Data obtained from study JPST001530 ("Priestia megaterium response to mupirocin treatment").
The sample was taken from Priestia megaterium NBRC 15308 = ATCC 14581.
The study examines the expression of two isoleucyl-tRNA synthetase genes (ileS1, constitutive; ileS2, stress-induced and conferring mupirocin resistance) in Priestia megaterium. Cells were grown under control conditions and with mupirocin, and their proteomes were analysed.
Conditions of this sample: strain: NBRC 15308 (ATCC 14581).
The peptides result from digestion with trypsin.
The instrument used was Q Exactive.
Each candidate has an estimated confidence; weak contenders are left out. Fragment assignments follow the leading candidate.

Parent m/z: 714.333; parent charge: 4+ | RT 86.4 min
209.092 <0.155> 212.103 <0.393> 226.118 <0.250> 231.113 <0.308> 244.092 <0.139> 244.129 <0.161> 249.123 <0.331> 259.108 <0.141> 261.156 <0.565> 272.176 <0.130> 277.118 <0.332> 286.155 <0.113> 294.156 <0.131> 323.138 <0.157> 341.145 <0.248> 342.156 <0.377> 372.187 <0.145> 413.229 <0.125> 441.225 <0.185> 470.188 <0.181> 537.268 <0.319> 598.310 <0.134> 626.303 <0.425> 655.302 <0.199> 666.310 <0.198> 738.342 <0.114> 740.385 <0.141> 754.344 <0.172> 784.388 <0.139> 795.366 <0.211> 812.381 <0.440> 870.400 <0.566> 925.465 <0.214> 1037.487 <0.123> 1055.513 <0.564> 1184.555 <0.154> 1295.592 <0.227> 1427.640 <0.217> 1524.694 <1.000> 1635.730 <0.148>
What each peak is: 261.156 y2 +NK, 537.268 y4 +FE, 666.310 y5 +E, 870.400 y7 +GF, 1055.513 y9 +GK, 1184.555 y10 +E, 1427.640 y12 +NE, 1524.694 y13 +P, 626.303 b6, 812.381 b7 +W, 925.465 b8 +I, 244.129 y2-NH3, 372.187 y3-H2O, 1295.592 y11-H2O, 754.344 y13-NH3²⁺, 1635.730 y14-H2O, 1037.487 b9-NH3, 598.310 a6, 784.388 a7, 212.103 internal PN, 244.092 internal NE, 249.123 internal EF-CO, 259.108 internal EF-H2O, 277.118 internal EF, 286.155 internal VW, 294.156 internal GHV, 341.145 internal EPN, 342.156 internal FGH, 441.225 internal FGHV, 470.188 internal EPNE, 655.302 internal PNEEGK
Call: GQFGHVWIEFEPNEEGKGFEFENK (good, 90%)
Molecular formula: C132H180N32O40
Calculated monoisotopic mass: 2853.3035 Da
Share of listed intensity explained: 85%
Bond coverage: 11 of 23
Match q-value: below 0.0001
Protein match: Elongation factor G (fusA, A0A0B6ALB8)
Species: Priestia megaterium
Residues whose order the peaks leave open: G1-V6, E9-E11, N13-E14, G16-K17, G18-F19, F21-E22, N23-K24